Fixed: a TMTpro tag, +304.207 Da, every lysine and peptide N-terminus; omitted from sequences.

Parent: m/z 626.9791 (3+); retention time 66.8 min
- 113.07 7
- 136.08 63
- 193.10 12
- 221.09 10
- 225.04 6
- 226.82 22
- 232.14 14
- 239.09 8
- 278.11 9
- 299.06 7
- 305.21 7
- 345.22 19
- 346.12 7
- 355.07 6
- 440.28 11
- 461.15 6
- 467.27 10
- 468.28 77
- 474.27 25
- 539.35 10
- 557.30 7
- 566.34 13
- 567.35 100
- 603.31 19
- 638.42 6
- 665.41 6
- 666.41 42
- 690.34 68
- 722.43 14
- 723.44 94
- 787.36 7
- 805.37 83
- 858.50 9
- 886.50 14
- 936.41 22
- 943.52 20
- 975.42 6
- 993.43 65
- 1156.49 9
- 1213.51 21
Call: YVVGYGMDSEELGR (fairly high, 90%); alternatively YVVGYGMDSEEIGR (very low, 5%)
Mass alone cannot separate the I and L versions.
Mass error: +0.0 ppm
Share of listed intensity explained: 89%
Bond coverage: 12 of 13
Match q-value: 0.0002
From protein: Hypoxanthine phosphoribosyltransferase (hprT, Q6MRG3)
Taxon: Bdellovibrio bacteriovorus
Residues whose order the peaks leave open: G13-R14
Explained peaks, assuming the first:
- 113.07 7 (none)
- 136.08 63 (imm. Y)
- 193.10 12 (int(GY-CO))
- 221.09 10 (int(GY))
- 225.04 6 (none)
- 226.82 22 (none)
- 232.14 14 (y2)
- 239.09 8 (none)
- 278.11 9 (int(GYG))
- 299.06 7 (none)
- 305.21 7 (whole tag)
- 345.22 19 (y3)
- 346.12 7 (int(SEE))
- 355.07 6 (none)
- 440.28 11 (a1)
- 461.15 6 (int(DSEE))
- 467.27 10 (none)
- 468.28 77 (b1)
- 474.27 25 (y4)
- 539.35 10 (a2)
- 557.30 7 (none)
- 566.34 13 (none)
- 567.35 100 (b2)
- 603.31 19 (y5)
- 638.42 6 (a3)
- 665.41 6 (none)
- 666.41 42 (b3)
- 690.34 68 (y6)
- 722.43 14 (none)
- 723.44 94 (b4)
- 787.36 7 (y7-H2O)
- 805.37 83 (y7)
- 858.50 9 (a5)
- 886.50 14 (b5)
- 936.41 22 (y8)
- 943.52 20 (b6)
- 975.42 6 (y9-H2O)
- 993.43 65 (y9)
- 1156.49 9 (y10)
- 1213.51 21 (y11)

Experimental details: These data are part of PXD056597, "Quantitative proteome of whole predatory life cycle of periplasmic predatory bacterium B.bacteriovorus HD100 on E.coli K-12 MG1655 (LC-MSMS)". organism=Bdellovibrio bacteriovorus HD100. Sample conditions: strain: HD100 and K-12 MG1655; material: cell pellet; genotype: wild type; medium: Ca/HEPES buffer. The digestion used trypsin. Tandem mass spectra were obtained on Orbitrap Fusion Lumos.